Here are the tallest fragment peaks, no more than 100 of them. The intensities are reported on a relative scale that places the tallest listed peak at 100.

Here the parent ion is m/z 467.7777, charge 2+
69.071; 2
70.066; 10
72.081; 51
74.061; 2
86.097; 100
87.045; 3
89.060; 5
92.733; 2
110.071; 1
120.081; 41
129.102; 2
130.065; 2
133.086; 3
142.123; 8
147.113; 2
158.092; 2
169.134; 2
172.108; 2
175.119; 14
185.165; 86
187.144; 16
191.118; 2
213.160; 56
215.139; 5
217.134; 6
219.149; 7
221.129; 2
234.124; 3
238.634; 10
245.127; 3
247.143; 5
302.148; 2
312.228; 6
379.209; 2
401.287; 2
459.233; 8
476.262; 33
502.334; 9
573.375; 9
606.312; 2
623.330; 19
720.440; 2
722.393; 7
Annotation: y1 at 175.12 | y3 at 379.21 | y4 at 476.26 | y4++ at 238.63 | y5 at 623.33 | y6 at 722.39 | b2 at 213.16 | b3 at 312.23 | y1-NH3 at 158.09 | y4-NH3 at 459.23 | a2 at 185.17 | int. FP-CO at 217.13 | int. VF-CO at 219.15 | int. FP at 245.13 | int. VF at 247.14 | int. PFG at 302.15 | imm P at 70.07 | imm V at 72.08 | imm L/I at 86.10 | imm F at 120.08
Possible sequences:
1. VIVFPFGR | 60%
2. VLVFPFGR | 35%
The I/L forms fit the peaks equally well.

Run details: Digestion enzyme: trypsin. Tandem mass spectra were obtained on Q Exactive.